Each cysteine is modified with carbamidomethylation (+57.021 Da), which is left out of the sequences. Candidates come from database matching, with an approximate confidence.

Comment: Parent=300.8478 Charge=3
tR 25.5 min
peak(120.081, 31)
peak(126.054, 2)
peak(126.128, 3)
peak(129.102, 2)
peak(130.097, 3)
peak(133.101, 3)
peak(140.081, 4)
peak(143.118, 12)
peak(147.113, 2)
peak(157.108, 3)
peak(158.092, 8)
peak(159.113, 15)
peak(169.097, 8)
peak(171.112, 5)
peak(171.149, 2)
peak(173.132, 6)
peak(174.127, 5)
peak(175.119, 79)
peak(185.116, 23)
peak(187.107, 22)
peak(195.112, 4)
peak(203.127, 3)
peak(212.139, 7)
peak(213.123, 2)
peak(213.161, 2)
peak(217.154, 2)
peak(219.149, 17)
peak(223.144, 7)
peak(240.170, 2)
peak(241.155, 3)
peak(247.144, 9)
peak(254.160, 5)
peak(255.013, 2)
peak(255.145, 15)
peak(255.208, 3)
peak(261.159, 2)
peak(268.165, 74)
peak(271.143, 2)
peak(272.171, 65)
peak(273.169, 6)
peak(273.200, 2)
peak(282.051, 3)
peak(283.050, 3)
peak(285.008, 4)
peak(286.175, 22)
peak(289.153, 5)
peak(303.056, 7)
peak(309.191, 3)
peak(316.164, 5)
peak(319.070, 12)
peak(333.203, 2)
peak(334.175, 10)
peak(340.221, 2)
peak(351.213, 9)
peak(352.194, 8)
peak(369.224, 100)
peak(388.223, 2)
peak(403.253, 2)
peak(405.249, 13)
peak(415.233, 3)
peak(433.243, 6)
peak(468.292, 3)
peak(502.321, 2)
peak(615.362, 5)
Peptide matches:
- VSVFVPPR, 99%
Modified residues: none
Precursor error: -1.5 ppm
Bonds covered: 6 of 7
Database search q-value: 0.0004
Neutral mass: 899.522 Da
Annotation:
mz,ion
369.224,y3
175.119,y1
268.165,b3-H2O
272.171,y2
120.081,F immonium
185.116,y3++
187.107,b2
286.175,b3
219.149,internal VF-CO
255.145,y2-NH3
159.113,a2
405.249,a4
334.175,internal SVF
351.213,y3-H2O
247.144,internal VF
352.194,y3-NH3
158.092,y1-NH3
169.097,b2-H2O
433.243,b4
316.164,internal SVF-H2O
615.362,y5
254.160,y2-H2O
195.112,internal PP
415.233,b4-H2O
468.292,y4
157.108,y1-H2O

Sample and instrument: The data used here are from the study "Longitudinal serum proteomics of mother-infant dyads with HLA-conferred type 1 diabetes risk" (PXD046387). The sample is from Homo sapiens. Recorded for this sample: material: serum; clinical group: HLA-conferred type 1 diabetes risk; time: time of delivery. The enzyme used for digestion was trypsin. MS instrument: Q Exactive HF | fragmentation: HCD.